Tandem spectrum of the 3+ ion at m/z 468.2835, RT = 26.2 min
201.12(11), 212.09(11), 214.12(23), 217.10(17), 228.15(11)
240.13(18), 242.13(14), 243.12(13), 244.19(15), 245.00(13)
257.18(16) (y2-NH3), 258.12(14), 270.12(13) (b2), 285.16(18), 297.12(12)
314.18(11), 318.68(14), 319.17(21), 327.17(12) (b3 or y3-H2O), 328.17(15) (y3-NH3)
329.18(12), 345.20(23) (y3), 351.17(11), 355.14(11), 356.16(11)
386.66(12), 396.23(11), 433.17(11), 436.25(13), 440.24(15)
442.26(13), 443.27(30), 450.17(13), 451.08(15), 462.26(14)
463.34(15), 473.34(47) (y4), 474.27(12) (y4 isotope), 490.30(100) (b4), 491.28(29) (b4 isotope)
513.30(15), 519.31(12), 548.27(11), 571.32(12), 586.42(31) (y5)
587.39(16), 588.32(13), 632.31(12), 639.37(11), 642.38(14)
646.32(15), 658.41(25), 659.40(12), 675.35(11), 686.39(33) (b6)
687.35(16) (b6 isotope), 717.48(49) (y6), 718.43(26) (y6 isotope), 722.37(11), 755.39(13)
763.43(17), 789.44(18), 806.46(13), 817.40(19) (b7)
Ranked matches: {"RIGYPVMIKAVR": "99%"}
Calculated mass: 1401.8279 Da
Error: +0.6 ppm
Bonds covered: 6 of 11
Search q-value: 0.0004
Source protein: Methylcrotonoyl-CoA carboxylase subunit alpha, mitochondrial (MCCC1, Q96RQ3)
Residues: 197-208
Species: Homo sapiens
Precursor neutral mass: 1401.829 Da

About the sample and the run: Organism(s): Homo sapiens. Conditions of this sample: strain: HEK293A; material: cells; genotype: co-transfected NTD-RRP1B and CTD-PP1g split TurboID; treatment: biotin labeling; time: 4 h biotin labeling; extract: streptavidin affinity purification, on-bead digestion. Digested with trypsin. Fragmentation: HCD; instrument: LTQ Orbitrap. Fragment masses are of low resolution, good to about 0.5 m/z.